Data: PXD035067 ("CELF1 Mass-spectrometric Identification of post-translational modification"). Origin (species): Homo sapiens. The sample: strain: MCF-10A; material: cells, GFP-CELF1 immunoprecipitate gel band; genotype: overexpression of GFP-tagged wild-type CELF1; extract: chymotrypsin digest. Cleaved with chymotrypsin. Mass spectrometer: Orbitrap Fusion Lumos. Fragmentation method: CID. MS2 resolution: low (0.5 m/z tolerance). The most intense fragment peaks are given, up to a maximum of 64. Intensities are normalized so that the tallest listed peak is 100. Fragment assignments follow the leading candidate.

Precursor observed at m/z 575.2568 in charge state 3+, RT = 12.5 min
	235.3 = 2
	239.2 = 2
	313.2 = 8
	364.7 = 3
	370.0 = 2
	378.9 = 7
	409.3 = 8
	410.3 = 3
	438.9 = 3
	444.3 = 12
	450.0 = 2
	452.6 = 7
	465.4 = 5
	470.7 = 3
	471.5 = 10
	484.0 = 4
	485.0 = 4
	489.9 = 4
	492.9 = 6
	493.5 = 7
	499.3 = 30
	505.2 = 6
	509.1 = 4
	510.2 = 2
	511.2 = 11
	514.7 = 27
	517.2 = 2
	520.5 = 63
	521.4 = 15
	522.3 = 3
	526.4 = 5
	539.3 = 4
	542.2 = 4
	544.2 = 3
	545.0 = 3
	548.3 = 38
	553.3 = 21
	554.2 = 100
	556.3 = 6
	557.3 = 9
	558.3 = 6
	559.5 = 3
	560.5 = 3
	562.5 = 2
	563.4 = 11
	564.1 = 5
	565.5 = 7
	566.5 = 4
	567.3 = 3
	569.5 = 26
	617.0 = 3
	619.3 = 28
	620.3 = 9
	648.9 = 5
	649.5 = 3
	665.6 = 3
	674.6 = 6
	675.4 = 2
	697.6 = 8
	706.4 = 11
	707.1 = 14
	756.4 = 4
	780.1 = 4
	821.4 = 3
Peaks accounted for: 313.2 is y2 +FF | 821.4 is y6 | 553.3 is y8++ +HM[+15.9949] | 619.3 is b5 | 756.4 is b6 +H | 706.4 is b11++ | 471.5 is b11+++ | 520.5 is b12+++ +F | 569.5 is p-H2O+++ | 620.3 is b5 M+1
Sequence: SRYPDHM[+15.9949]KQHDFF, 99%
Formula: C77H106N22O22S
Calculated monoisotopic mass: 1722.7573 Da
Mass error: -5.0 ppm
Explained intensity: 29%
Backbone bonds with an ion: 5 of 12
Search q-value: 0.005
Protein: Green fluorescent protein (GFP, P42212)
Protein positions: 72-84
Measured neutral mass: 1722.749 Da